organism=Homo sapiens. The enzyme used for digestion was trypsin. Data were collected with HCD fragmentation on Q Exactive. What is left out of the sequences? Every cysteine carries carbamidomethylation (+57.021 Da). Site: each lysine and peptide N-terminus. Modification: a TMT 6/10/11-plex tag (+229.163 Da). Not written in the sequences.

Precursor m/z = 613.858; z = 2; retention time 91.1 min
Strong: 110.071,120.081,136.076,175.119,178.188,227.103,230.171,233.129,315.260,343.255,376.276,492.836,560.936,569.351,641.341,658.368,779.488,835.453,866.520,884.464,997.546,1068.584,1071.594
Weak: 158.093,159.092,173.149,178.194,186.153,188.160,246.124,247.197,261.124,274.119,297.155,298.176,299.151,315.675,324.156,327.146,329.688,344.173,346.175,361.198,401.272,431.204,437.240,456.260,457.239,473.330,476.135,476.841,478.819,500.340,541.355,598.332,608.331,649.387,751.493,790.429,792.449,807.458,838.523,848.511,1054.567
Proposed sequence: LPEPLSWR
Certainty: 0.95
Modifications: only the fixed ones
Molecular formula: C55[13C]4H92N13[15N]O14
Monoisotopic mass: 1225.7022 Da
Cleavages seen: 5 of 7
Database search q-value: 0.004
Measured neutral mass: 1225.701 Da
Marked peaks: y1 = 175.119, y2 = 361.198, y5 = 658.368, y5^2 = 329.688, y7 = 884.464, b1 = 343.255, b3 = 569.351, b5 = 779.488, b6 = 866.520, y1-17 = 158.093, y2-17 = 344.173, y3-17 = 431.204, y5-17 = 641.341, b6-18 = 848.511, a1 = 315.260, a3 = 541.355, a5 = 751.493, a6 = 838.523, int PE = 227.103, int SW-28 = 246.124, int SW = 274.119, int PLS = 298.176, int PEP = 324.156, int PEPL = 437.240, immonium W = 159.092, tag ion = 230.171